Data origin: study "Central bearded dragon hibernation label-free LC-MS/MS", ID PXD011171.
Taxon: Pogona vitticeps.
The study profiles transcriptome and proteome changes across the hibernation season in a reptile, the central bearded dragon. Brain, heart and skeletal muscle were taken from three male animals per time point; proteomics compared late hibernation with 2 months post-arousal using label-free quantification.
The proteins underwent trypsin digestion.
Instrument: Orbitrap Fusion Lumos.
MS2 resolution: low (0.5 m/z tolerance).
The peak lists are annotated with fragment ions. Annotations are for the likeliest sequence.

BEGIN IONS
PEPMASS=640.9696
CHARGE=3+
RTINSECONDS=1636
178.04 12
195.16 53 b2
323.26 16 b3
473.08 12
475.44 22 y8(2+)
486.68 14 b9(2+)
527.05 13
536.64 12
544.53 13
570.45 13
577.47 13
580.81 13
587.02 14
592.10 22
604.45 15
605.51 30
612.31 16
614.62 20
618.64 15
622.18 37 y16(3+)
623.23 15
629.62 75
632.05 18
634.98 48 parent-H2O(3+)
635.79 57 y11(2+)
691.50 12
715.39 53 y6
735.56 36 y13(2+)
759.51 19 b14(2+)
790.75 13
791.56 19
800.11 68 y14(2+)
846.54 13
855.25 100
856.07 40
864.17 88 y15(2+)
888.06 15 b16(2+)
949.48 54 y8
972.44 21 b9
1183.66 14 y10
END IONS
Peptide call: GHQEAQSPHPHPVDQEK
ID confidence: 99%
Modified residues: none | Theoretical neutral mass: 1919.8874 Da | Error: -0.2 ppm | Explained intensity: 53% | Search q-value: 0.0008 | Protein: Fetuin-B (FETUB, A0A6J0V010) | Position in protein: 328-344 | Neutral mass: 1919.887 Da